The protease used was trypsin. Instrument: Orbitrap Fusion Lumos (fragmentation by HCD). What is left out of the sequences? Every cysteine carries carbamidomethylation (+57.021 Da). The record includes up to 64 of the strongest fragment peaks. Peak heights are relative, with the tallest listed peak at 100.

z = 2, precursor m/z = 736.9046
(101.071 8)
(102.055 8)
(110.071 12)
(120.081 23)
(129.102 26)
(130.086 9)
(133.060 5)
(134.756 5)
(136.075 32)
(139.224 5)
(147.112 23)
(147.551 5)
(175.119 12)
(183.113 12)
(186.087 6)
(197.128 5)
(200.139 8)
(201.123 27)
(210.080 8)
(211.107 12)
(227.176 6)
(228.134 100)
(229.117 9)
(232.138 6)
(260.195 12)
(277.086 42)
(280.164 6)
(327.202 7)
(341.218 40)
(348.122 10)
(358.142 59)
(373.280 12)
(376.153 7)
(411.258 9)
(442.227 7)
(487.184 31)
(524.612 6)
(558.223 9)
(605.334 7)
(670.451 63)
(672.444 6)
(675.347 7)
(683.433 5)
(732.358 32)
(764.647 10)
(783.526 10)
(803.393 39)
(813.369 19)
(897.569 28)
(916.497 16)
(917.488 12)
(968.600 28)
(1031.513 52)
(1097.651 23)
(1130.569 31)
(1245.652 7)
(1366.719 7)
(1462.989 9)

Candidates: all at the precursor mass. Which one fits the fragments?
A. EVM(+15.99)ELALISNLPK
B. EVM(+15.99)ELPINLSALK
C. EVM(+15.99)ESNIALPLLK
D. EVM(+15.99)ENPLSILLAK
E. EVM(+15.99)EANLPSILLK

E, i.e. EVM(+15.99)EANLPSILLK. Matched b and y ions per candidate: 5 for A, 6 for B, 7 for C, 5 for D and 10 for E.

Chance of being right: 99%
Peak labels: y6 = 670.451 | b3-18 = 358.142 | b4-18 = 487.184 | y8 = 897.569 | y9 = 968.600 | a2 = 201.123 | y1-18 = 129.102 | y10 = 1097.651 | y1 = 147.112 | y3 = 373.280 | b2-18 = 211.107 | y2 = 260.195 | internal M(+15.99)EA = 348.122 | y7 = 783.526 | y1-17 = 130.086 | internal LPSI = 411.258 | b2 = 229.117 | b5-18 = 558.223 | a1 = 102.055 | b3 = 376.153
Probable co-eluting peptide: LNLVDLAGSENIGR, 2+, precursor 735.90. Ions: y1 = 175.119 | b2 = 228.134 | y2 = 232.138 | b3 = 341.218 | y7 = 732.358 | y8 = 803.393 | y10 = 1031.513 | y11 = 1130.569